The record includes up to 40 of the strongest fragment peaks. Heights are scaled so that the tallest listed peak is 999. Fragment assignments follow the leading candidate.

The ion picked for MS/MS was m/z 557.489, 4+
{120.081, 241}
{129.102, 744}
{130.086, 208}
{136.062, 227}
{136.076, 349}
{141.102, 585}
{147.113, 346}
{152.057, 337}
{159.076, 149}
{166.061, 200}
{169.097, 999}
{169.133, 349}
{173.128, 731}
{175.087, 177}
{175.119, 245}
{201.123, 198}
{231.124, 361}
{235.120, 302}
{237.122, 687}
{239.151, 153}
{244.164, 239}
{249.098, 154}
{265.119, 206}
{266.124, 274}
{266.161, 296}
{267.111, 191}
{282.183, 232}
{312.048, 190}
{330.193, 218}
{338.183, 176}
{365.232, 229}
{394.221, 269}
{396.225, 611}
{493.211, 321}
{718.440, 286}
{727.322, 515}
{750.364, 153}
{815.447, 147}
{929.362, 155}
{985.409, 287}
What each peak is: y1 +K 147.113, y4 +DC(cam)A 493.211, y6 +PH 727.322, y10 985.409, b2 +EH 267.111, y1-H2O 129.102, y1-NH3 130.086, y2-NH3 201.123, b2-H2O 249.098
Peptide: EHQC(cam)DC(cam)VISLGGGSPHDC(cam)AK (prob. 90%)
Mods: carbamidomethylation on C4, carbamidomethylation on C6 and carbamidomethylation on C18
Molecular formula: C88H139N29O33S3
Calculated mass: 2225.9252 Da
Matched intensity: 23%
Bond coverage: 5 of 19
Protein: Probable alcohol dehydrogenase (PMI0657, B4ESZ6)
Precursor neutral mass: 2225.927 Da

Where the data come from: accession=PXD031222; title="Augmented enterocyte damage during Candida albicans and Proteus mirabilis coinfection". Organisms in this study: Candida albicans and Proteus mirabilis HI4320. Sample details: strain: HI4320; medium: KBM cell culture medium; treatment: none (unconditioned medium); time: 5 h. Proteolysis was carried out with trypsin. Instrument for these spectra: Q Exactive HF.